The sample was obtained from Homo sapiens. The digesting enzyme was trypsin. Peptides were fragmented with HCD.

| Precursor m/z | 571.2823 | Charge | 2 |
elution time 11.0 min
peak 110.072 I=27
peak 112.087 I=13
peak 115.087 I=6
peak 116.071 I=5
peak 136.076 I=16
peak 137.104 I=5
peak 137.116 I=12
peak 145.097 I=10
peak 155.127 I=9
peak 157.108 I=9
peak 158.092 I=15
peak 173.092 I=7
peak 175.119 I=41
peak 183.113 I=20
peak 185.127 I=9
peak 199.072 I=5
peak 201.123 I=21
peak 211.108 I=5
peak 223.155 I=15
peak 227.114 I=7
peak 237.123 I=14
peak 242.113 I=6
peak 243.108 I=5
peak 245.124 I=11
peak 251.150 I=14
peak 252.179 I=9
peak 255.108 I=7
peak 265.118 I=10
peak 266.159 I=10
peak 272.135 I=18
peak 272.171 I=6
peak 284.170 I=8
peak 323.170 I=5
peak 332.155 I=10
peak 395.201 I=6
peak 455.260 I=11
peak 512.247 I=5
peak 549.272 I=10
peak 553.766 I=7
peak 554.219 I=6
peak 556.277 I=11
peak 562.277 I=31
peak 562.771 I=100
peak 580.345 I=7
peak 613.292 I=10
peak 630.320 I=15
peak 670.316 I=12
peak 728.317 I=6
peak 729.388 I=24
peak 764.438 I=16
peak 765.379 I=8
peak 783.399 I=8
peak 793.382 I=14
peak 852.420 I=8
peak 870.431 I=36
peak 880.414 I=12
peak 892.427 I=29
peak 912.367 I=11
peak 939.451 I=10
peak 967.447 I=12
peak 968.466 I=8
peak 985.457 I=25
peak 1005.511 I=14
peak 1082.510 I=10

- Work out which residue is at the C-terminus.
  Arginine (R)

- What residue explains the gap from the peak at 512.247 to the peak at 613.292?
  Observed difference: 101.045. Matching residue: threonine (T). Residue mass: 101.048.

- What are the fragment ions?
  112.087 [R-NH3 immonium], 136.076 [Y immonium], 157.108 [y(1)-H2O+], 158.092 [y(1)-NH3+], 175.119 [y(1)+], 183.113 [int SL-H2O], 201.123 [int SL], 237.123 [int TY-CO], 245.124 [y(2)-NH3+], 255.108 [b(2)-NH3+], 265.118 [int TY], 272.135 [b(2)+], 332.155 [y(3)-NH3+], 512.247 [y(4)+], 562.277 [parent-H2O++], 562.771 [parent-NH3++], 613.292 [y(5)+], 630.320 [b(6)+], 670.316 [y(6)+], 783.399 [y(7)+], 793.382 [b(7)+], 852.420 [y(8)-H2O+], 870.431 [y(8)+], 880.414 [b(8)+], 939.451 [a(9)+], 967.447 [b(9)+], 985.457 [y(9)+]

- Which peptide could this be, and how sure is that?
  RDSLGTYSSR
Confidence: 0.99

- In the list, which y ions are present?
  y1, y4, y5, y6, y7, y8 and y9.

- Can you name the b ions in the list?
  b2, b6, b7, b8 and b9.

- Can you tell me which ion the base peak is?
  The signal at m/z 562.771 is annotated parent-NH3++: the whole peptide after loss of ammonia.